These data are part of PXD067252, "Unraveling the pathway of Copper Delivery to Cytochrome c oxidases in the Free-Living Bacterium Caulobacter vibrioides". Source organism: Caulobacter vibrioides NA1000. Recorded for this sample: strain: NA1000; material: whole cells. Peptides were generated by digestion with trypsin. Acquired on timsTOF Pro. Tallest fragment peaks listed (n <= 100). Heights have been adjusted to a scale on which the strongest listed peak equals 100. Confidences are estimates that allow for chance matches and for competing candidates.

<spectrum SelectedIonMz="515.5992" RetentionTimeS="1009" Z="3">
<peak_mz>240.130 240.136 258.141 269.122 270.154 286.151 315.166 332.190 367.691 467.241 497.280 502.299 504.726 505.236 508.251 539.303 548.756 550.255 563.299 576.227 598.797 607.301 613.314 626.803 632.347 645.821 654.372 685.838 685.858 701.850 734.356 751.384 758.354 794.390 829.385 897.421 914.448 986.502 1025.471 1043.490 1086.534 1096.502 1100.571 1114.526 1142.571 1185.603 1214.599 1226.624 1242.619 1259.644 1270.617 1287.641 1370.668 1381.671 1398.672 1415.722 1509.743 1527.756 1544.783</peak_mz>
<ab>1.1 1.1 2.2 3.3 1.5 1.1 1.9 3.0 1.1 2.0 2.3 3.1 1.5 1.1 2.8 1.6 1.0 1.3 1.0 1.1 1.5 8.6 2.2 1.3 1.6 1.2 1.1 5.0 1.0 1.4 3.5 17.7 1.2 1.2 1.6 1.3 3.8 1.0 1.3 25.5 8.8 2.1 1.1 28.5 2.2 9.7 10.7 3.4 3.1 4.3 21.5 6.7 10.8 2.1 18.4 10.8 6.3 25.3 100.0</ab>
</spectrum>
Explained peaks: y_2-NH3 at 258.14, b_2-NH3 at 269.12, b_4++ at 270.15, b_2 at 286.15, y_3-NH3 at 315.17, y_3 at 332.19, y_5 at 502.30, b_4 at 539.30, b_9-H2O++ at 548.76, internal PDYEA at 576.23, b_10++ at 607.30, b_11-H2O++ at 626.80, b_6-NH3 at 734.36, b_6 at 751.38, b_7-NH3 at 897.42, b_7 at 914.45, b_8-H2O at 1025.47, b_8 at 1043.49, a_9 at 1086.53, b_9 at 1114.53, y_11-NH3 at 1242.62, y_11 at 1259.64, b_11 at 1270.62, b_12 at 1398.67, y_12 at 1415.72, prec at 1544.78
Rank 1: ERPRPDYEAVGQK, probability 99%
Chemical formula: C66H105N21O22 | Error: +0.9 ppm